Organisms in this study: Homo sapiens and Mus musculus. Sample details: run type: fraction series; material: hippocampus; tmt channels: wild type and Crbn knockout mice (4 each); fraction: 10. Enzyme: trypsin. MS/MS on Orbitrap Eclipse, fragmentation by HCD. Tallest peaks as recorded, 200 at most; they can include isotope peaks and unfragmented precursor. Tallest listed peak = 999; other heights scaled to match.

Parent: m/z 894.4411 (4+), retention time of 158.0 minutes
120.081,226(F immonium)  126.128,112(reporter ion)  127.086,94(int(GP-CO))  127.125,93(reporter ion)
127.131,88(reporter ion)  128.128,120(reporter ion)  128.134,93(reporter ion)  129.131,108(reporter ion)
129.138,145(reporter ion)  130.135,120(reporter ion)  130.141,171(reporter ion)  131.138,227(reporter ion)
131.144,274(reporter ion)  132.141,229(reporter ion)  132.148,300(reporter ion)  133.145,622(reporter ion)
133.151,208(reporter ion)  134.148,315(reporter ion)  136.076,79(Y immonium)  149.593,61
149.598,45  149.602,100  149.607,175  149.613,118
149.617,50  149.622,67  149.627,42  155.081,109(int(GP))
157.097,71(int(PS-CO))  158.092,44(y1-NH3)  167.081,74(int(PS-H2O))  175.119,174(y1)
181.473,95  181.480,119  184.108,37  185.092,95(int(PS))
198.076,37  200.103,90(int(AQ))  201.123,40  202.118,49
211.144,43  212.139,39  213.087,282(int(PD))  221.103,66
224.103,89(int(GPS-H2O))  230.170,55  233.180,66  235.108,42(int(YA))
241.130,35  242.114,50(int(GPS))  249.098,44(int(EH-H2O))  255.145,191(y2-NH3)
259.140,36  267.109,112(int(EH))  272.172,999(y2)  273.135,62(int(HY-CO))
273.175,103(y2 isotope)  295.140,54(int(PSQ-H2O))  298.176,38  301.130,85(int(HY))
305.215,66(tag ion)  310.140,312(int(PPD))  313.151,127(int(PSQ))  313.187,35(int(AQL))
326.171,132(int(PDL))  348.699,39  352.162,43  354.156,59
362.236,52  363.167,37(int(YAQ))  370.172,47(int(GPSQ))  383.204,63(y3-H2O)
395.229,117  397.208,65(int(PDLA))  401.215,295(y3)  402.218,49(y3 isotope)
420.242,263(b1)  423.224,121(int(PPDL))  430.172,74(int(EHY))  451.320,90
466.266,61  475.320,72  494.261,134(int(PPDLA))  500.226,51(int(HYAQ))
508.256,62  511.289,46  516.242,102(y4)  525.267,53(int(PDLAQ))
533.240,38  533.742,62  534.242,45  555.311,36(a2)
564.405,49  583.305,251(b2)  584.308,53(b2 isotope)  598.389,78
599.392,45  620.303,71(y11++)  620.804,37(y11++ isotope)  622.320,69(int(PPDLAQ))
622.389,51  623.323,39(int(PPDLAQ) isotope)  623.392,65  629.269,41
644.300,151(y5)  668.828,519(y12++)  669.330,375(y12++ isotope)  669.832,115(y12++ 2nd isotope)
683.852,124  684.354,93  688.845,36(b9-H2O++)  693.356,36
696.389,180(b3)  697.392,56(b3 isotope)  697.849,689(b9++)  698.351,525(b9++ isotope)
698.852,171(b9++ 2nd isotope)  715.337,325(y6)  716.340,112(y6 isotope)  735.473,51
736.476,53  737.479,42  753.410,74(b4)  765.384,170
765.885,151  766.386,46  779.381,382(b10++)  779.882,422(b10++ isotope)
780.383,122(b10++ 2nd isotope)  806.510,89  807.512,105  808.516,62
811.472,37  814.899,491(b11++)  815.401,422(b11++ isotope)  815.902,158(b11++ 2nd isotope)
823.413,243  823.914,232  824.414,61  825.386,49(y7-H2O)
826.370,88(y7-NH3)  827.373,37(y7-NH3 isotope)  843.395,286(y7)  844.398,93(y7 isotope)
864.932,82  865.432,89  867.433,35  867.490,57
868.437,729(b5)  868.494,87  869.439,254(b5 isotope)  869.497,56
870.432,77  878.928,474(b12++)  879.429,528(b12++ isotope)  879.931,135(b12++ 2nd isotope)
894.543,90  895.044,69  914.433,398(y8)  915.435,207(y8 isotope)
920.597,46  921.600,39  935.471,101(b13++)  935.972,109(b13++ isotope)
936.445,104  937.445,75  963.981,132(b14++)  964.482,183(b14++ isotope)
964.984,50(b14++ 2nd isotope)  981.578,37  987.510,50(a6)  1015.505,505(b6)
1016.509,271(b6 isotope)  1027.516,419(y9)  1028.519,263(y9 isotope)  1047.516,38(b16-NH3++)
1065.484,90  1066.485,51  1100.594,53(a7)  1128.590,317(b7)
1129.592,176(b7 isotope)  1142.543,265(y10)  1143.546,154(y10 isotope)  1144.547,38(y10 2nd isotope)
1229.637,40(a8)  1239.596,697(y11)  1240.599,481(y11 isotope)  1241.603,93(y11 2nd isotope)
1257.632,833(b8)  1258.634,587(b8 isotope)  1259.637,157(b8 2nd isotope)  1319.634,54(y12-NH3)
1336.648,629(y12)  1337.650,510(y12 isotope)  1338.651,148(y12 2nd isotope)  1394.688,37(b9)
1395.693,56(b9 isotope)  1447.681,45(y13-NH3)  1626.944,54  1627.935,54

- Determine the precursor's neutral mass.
  With 1.00728 as the proton mass, (m/z − 1.00728) × 4 = 3573.735 Da.

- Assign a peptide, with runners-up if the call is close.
  (tmtpro)-DYLGDFIEHYAQLGPSQPPDLAQAQDEPR
ID confidence: 99%

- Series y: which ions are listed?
  y1, y2, y3, y4, y5, y6, y7, y8, y9, y10, y11 and y12.

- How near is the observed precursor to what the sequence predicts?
  theoretical_mz=894.4407; error=+0.5 ppm.

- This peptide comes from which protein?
  Transcriptional activator protein Pur-alpha (PURA, Q00577, Homo sapiens), residues 112 to 140; it is shared, with other genes numbering 1.